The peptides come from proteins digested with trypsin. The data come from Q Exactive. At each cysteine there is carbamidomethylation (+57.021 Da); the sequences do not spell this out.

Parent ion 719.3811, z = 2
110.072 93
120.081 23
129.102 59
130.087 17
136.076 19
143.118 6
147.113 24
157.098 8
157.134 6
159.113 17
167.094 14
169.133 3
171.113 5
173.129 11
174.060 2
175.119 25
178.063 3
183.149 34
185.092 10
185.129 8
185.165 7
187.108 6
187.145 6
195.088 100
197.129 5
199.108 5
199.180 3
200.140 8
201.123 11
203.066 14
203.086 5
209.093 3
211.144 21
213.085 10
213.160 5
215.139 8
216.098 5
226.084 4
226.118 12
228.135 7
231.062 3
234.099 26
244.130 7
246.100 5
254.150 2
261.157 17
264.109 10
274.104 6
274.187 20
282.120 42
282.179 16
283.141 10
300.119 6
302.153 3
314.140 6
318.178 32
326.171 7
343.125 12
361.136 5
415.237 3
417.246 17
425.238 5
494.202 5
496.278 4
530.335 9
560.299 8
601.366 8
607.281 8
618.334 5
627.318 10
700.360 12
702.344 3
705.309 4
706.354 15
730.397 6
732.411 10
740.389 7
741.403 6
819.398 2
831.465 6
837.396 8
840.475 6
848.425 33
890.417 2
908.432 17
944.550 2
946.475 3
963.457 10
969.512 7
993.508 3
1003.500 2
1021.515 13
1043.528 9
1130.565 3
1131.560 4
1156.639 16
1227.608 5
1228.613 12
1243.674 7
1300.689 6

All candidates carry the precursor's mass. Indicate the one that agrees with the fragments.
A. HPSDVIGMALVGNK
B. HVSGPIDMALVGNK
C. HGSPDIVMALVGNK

Chosen: C (HGSPDIVMALVGNK).

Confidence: 99%
Marked peaks: 110.072 [immonium H] | 129.102 [y1-H2O] | 130.087 [y1-NH3] | 147.113 [y1] | 157.098 [int(VG)] | 157.134 [int(AL-CO)] | 167.094 [a2] | 185.092 [int(SP)] | 185.129 [int(AL)] | 185.165 [int(IV-CO)] | 195.088 [b2] | 203.086 [int(MA)] | 213.085 [int(PD)] | 213.160 [int(IV)] | 244.130 [y2-NH3] | 261.157 [y2] | 264.109 [b3-H2O] | 282.120 [b3] | 300.119 [int(SPD)] | 302.153 [int(VMA)] | 318.178 [y3] | 326.171 [int(PDI)] | 415.237 [int(IVMA)] | 417.246 [y4] | 425.238 [int(PDIV)] | 494.202 [b5] | 530.335 [y5] | 601.366 [y6] | 607.281 [b6] | 627.318 [int(PDIVMA)] | 706.354 [b7] | 732.411 [y7] | 837.396 [b8] | 890.417 [b9-H2O] | 908.432 [b9] | 944.550 [y9] | 1003.500 [b10-H2O] | 1021.515 [b10] | 1156.639 [y11] | 1243.674 [y12] | 1300.689 [y13]